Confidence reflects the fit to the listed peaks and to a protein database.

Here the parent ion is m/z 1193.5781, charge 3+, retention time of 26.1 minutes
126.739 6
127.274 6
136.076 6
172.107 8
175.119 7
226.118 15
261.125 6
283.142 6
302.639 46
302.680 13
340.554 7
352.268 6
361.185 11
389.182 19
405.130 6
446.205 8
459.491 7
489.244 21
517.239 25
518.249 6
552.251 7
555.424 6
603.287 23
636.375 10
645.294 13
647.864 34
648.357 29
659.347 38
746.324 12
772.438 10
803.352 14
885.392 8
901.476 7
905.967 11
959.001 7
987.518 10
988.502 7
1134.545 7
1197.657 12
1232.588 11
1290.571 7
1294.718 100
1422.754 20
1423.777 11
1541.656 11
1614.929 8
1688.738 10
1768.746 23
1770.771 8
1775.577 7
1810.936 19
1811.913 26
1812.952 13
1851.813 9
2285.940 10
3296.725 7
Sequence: EQHHDVSQGTLGMNAYPGAYGAPPLSQLPFGGGPK [0.90]
Mods: none
Molecular formula: C159H236N44O49S
Calculated monoisotopic mass: 3577.7049 Da
Explained intensity: 49%
Cleavages seen: 11 of 34
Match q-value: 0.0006
Observed mass: 3577.712 Da
Peak labels: 136.076 -> immonium Y, 226.118 -> internal-PGA, 389.182 -> internal-AYPG, 517.239 -> internal-PGAYGA, 645.294 -> b12^2, 647.864 -> y13^2, 659.347 -> y7, 746.324 -> b6, 772.438 -> y8, 803.352 -> b15^2, 905.967 -> y19^2, 987.518 -> y10, 1197.657 -> y12, 1232.588 -> b11, 1294.718 -> y13, 1422.754 -> y15, 1768.746 -> b16, 1810.936 -> y19

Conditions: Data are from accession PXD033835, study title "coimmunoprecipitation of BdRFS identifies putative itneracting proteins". The sample was sourced from Brachypodium distachyon. Recorded for this sample: material: leaf; health: healthy; extract: co-immunoprecipitation eluate, in-gel trypsin digest. Protease: trypsin. Peptides were fragmented with HCD and the spectra were recorded on Q Exactive HF.